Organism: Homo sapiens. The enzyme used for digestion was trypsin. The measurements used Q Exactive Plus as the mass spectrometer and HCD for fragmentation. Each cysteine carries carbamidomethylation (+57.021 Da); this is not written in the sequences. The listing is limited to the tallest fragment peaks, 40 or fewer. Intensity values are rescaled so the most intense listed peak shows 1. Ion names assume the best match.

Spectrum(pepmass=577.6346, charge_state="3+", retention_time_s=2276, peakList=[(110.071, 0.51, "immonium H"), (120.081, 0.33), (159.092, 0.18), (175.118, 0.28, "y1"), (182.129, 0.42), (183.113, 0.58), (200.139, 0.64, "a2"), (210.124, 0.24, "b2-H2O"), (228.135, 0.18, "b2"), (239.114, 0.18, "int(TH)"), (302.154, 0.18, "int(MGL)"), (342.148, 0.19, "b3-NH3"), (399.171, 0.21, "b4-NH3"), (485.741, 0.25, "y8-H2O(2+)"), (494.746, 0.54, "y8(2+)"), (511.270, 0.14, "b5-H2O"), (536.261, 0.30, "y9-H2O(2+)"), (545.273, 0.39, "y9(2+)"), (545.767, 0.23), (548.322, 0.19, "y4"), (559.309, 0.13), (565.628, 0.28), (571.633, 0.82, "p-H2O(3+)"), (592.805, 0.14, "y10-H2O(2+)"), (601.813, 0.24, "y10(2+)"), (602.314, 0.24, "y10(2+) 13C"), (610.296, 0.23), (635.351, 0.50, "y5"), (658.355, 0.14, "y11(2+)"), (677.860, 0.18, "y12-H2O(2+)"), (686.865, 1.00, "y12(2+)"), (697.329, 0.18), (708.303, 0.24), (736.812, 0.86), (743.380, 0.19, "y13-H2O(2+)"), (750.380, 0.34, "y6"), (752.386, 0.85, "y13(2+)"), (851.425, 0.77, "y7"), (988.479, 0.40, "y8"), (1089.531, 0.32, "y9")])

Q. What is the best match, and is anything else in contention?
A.
* QVMGLITHTDSPYIR (prob. 99%)

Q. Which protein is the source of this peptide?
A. Pre-mRNA-splicing factor 38B (PRPF38B, Q5VTL8), residues 144 to 158.